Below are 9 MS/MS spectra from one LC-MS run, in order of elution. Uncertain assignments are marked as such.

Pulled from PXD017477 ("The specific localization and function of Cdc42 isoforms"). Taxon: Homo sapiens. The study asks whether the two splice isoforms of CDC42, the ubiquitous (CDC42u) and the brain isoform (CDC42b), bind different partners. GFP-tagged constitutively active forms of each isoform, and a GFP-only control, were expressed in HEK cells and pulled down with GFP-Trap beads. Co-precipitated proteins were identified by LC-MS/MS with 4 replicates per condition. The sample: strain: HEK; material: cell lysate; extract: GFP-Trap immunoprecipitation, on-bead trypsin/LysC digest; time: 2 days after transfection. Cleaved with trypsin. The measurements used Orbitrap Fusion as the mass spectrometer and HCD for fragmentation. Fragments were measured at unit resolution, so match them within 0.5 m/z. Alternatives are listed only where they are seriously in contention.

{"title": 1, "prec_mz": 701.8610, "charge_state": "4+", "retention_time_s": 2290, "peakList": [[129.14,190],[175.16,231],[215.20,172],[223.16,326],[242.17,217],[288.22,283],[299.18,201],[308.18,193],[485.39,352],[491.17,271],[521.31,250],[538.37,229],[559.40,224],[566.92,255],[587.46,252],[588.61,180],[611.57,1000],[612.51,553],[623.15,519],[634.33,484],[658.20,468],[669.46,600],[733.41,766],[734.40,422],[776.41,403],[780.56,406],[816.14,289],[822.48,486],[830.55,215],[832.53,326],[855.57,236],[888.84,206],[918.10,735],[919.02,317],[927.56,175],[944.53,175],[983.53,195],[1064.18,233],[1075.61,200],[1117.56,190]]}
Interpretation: LQGLHKPVYHALSDCGDHVVIMNTR selected as M+1
How sure: probable
Lower-ranked matches: n/a
Ion assignments: 175.16 [y1], 521.31 [y4], 634.33 [y5], 733.41 [y6], 832.53 [y7], 485.39 [y8++], 816.14 [y15++], 1064.18 [y19++], 242.17 [b2], 299.18 [b3], 587.46 [b10++], 918.10 [b17++], 658.20 [b18+++], 855.57 [b8-H2O], 623.15 [b11++ or y11++], 780.56 [y14++ or b14++], 734.40 [y6 isotope]

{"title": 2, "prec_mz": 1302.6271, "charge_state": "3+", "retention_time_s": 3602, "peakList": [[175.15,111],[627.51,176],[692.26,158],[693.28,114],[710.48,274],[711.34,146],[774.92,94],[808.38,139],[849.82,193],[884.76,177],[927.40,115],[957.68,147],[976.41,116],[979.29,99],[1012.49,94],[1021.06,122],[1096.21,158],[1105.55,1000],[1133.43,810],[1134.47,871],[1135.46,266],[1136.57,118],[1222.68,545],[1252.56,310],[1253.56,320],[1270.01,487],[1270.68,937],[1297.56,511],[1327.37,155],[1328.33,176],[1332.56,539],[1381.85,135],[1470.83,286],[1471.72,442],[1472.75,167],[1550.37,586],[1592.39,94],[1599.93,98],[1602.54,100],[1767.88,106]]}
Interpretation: NS[Phospho]PVTKTPPRDLPTIPGVTSPSSDEPPMEASQSHLR
How sure: unlikely
Lower-ranked matches: NSPVTKT[Phospho]PPRDLPTIPGVTSPSSDEPPMEASQSHLR [unlikely]; NSPVTKTPPRDLPTIPGVTS[Phospho]PSSDEPPMEASQSHLR [unlikely]
Same sequence; the site is what is uncertain.
Ion assignments for the first candidate: 175.15 [y1], 927.40 [y8], 1252.56 [y11], 1381.85 [y12], 1767.88 [y16], 884.76 [y16++], 774.92 [y22+++], 808.38 [b7], 849.82 [b15++], 976.41 [b18++], 1096.21 [y21-H2O++], 1599.93 [b15-H3PO4], 1021.06 [b20-H3PO4++], 1327.37 [b26-H3PO4++], 710.48 [b7-H3PO4 or y6-NH3], 1270.01 [p-H3PO4+++]

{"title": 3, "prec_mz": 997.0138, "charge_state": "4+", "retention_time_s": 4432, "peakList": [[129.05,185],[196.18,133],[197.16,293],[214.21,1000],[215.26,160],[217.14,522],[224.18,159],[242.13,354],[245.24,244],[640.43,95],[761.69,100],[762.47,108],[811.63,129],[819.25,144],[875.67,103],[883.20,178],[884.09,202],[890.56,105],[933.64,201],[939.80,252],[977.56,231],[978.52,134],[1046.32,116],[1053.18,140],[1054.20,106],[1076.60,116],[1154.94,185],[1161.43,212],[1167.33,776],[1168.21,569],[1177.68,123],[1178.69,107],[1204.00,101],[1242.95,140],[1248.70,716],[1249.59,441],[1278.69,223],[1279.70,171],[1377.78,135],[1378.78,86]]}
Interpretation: QIPFPSGTPLHANSMVSENVIQSTAVTTVSSGTKEQIK selected as M+1
How sure: unlikely
Lower-ranked matches: QIPFPSGTPLHANSMVSEN[Deamidated]VIQSTAVTTVSSGTKEQIK [unlikely]; QIPFPSGTPLHANSMVSENVIQ[Deamidated]STAVTTVSSGTKEQIK [unlikely]; QIPFPSGTPLHAN[Deamidated]SMVSENVIQSTAVTTVSSGTKEQIK [unlikely]
Ion assignments for the first candidate: 890.56 [y8], 977.56 [y9], 1076.60 [y10], 1177.68 [y11], 1278.69 [y12], 1377.78 [y13], 819.25 [y16++], 939.80 [y18++], 1046.32 [y20++], 1204.00 [y23++], 875.67 [y25+++], 1053.18 [y30+++], 1167.33 [y34+++], 1248.70 [y36+++], 242.13 [b2], 129.05 [y1-H2O], 224.18 [b2-H2O], 214.21 [a2], 883.20 [b17++ or y17++], 978.52 [y9 isotope], 1178.69 [y11 isotope], 1279.70 [y12 isotope], 1378.78 [y13 isotope]

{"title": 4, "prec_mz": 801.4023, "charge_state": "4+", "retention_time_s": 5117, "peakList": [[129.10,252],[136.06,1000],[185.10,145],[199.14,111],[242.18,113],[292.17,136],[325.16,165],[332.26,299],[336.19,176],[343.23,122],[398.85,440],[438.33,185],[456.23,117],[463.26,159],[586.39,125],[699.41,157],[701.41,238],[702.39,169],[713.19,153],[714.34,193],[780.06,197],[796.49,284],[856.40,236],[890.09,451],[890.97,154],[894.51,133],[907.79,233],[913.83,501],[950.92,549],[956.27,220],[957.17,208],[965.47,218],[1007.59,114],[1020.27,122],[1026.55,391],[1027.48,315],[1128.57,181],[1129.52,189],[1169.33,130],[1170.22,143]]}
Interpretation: DGYQATTQGQLKEQLYQEIIHYFDKGK selected as M+1
How sure: probable
Lower-ranked matches: n/a
Ion assignments: 332.26 [y3], 894.51 [y7], 1007.59 [y8], 1020.27 [y16++], 1169.33 [y19++], 780.06 [y19+++], 856.40 [y21+++], 890.09 [y22+++], 913.83 [y23+++], 336.19 [b3], 129.10 [y1-H2O], 956.27 [y15++ or y24+++], 136.06 [imm. Y]

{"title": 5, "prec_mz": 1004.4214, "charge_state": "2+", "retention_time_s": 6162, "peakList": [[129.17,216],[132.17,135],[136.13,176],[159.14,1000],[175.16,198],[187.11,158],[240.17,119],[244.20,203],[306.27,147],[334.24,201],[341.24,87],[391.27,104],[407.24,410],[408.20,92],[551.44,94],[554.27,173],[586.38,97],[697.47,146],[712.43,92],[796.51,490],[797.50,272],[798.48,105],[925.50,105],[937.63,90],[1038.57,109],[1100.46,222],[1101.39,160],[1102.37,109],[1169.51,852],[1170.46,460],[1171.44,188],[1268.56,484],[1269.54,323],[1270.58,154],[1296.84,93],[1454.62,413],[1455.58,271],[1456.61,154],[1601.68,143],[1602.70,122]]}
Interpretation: YGWFWVCPGGGD[-18.0106]ICM[+15.9949]YR
How sure: unlikely
Lower-ranked matches: n/a
Ion assignments: 175.16 [y1], 1169.51 [y11], 1268.56 [y12], 1454.62 [y13], 1601.68 [y14], 407.24 [b3], 554.27 [b4], 712.43 [a5], 159.14 [imm. W], 408.20 [b3 isotope], 1170.46 [y11 isotope], 1269.54 [y12 isotope], 1455.58 [y13 isotope], 1602.70 [y14 isotope]

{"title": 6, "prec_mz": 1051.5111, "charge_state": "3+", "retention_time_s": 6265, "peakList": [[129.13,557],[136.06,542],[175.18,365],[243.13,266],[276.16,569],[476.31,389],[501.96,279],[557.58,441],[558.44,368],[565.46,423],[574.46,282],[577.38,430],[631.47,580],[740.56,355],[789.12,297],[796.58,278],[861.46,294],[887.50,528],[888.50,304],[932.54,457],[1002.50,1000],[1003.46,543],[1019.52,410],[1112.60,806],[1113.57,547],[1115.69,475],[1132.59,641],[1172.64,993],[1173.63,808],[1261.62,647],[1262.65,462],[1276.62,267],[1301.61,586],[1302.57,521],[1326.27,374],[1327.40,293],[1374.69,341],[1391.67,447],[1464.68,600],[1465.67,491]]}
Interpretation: unidentified

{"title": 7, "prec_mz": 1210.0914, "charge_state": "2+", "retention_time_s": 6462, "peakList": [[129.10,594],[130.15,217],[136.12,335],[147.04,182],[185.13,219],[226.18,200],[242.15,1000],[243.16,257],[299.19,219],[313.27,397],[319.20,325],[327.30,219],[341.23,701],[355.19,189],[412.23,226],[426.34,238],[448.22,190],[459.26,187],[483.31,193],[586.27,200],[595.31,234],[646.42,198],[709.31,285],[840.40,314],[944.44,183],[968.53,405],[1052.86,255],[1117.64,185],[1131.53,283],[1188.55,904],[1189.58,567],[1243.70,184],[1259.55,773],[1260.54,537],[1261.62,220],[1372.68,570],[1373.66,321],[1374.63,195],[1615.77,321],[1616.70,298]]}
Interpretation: GALVLGYEGWLAGYQMNFETAK selected as M+1
How sure: probable
Lower-ranked matches: n/a
Ion assignments: 147.04 [y1], 319.20 [y3], 448.22 [y4], 595.31 [y5], 709.31 [y6], 840.40 [y7], 968.53 [y8], 1131.53 [y9], 1188.55 [y10], 1259.55 [y11], 1372.68 [y12], 1615.77 [y14], 129.10 [b2], 242.15 [b3], 341.23 [b4], 313.27 [a4], 426.34 [a5], 483.31 [a6], 646.42 [a7], 136.12 [imm. Y], 1189.58 [y10 isotope], 1260.54 [y11 isotope], 1373.66 [y12 isotope], 1616.70 [y14 isotope]

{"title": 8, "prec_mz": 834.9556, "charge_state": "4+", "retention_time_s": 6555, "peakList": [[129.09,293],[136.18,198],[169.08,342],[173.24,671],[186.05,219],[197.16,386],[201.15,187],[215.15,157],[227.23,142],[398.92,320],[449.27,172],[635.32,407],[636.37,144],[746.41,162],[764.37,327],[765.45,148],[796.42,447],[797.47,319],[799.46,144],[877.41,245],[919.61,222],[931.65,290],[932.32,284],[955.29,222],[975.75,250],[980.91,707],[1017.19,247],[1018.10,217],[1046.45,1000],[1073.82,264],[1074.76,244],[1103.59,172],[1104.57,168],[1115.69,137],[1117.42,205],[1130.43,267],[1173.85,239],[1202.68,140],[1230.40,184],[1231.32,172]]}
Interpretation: SLPVFPFREELLAAIANHQVLIIEGETGSGK selected as M+1
How sure: likely
Lower-ranked matches: SLPVFPFREELLAAIAN[Deamidated]HQVLIIEGETGSGK [unlikely]
The extra dalton could be deamidation or an isotope peak.
Ion assignments for the first candidate: 449.27 [y5], 635.32 [y7], 764.37 [y8], 877.41 [y9], 1103.59 [y11], 931.65 [y26+++], 980.91 [y27+++], 201.15 [b2], 1073.82 [b9], 1117.42 [b20++], 1173.85 [b21++], 1230.40 [b22++], 129.09 [y1-H2O], 186.05 [y2-H2O], 746.41 [y8-H2O], 173.24 [a2], 1202.68 [y12 or b10], 636.37 [y7 isotope], 765.45 [y8 isotope]

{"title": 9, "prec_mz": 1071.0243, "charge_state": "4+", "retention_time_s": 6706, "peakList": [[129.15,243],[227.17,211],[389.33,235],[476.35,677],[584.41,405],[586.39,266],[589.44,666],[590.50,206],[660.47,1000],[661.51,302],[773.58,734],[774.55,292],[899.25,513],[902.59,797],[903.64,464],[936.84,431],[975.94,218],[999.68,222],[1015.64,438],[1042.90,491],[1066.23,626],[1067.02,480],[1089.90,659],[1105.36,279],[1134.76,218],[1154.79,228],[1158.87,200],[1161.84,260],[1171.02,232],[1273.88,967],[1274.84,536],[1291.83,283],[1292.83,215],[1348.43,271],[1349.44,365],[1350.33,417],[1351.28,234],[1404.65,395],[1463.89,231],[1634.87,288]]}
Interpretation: unassigned